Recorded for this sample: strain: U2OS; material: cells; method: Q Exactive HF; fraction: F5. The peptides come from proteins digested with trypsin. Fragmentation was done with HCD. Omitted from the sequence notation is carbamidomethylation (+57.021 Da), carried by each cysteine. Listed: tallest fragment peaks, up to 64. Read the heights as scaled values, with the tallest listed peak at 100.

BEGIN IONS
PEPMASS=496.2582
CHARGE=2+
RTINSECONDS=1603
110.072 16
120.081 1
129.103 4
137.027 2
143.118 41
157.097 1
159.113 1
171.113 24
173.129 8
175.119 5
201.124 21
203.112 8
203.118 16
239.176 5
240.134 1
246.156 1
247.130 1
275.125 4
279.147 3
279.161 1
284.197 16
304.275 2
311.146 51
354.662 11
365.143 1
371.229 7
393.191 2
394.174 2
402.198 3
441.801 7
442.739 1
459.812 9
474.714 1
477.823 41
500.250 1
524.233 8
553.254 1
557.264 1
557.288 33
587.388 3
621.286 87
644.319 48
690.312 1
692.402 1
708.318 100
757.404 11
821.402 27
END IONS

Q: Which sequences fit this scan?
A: GLISPMM(ox)AR (90%); GLISPM(ox)MAR (5%)

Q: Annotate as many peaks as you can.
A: 708.318 -> y6, 621.286 -> y5, 311.146 -> y5^2, 644.319 -> y6-CH4SO, 143.118 -> a2, 557.288 -> y5-CH4SO, 821.402 -> y7, 171.113 -> b2, 201.124 -> internal-IS, 284.197 -> b3, 757.404 -> y7-CH4SO, 354.662 -> y6^2, 524.233 -> y4, 173.129 -> internal-IS-CO, 371.229 -> b4, 175.119 -> y1, 279.147 -> y5-CH4SO^2, 402.198 -> y7-H2O^2, 393.191 -> y3, 246.156 -> y2, 690.312 -> y6-H2O